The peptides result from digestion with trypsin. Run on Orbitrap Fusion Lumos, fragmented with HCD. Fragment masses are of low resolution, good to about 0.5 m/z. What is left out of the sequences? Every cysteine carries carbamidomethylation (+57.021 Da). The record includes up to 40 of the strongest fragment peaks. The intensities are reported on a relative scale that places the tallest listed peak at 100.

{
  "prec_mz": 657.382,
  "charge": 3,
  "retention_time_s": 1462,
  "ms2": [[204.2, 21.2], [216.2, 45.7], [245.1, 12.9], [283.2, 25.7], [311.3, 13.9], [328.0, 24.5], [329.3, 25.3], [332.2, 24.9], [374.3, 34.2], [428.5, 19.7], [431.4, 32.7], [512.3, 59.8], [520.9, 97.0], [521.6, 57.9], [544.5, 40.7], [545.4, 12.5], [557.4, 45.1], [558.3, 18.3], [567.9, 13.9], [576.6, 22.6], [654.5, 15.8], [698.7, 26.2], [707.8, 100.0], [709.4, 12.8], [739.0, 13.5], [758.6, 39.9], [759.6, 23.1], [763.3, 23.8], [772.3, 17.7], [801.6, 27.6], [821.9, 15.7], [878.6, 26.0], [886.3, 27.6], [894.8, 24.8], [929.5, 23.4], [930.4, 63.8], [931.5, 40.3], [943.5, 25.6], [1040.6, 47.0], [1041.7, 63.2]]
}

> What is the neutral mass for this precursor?
Taking the proton mass 1.00728 off the m/z and then multiplying by 3 gives 1969.124 Da.

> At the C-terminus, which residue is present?
K, lysine.

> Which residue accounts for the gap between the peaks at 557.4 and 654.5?
A difference of 97.1 is observed; it matches proline (P), residue mass 97.1.

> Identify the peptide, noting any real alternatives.
1. SKLVEPFEPGQTLIVKGK (near certain)

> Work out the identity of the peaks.
- y2, 204.2
- b2, 216.2
- b3-H2O, 311.3
- b6^2+, 328.0
- b3, 329.3
- y3, 332.2
- b4, 428.5
- y4, 431.4
- y10^2+, 520.9
- y5, 544.5
- y5 isotope, 545.4
- b5, 557.4
- b5 isotope, 558.3
- y11-H2O^2+, 576.6
- b6, 654.5
- y13^2+, 707.8
- y7, 758.6
- y7 isotope, 759.6
- y14^2+, 772.3
- b7, 801.6
- y15^2+, 821.9
- b8, 930.4
- b8 isotope, 931.5
- y9, 943.5
- y10, 1040.6

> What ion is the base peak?
The signal at m/z 707.8 is annotated y13^2+: the last 13 residues (PFEPGQTLIVKGK), charge 2+.

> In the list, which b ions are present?
b2, b3, b4, b5, b6, b7 and b8.

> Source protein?
32 kDa GBP (lec-2, Q20684), residues 980 to 997.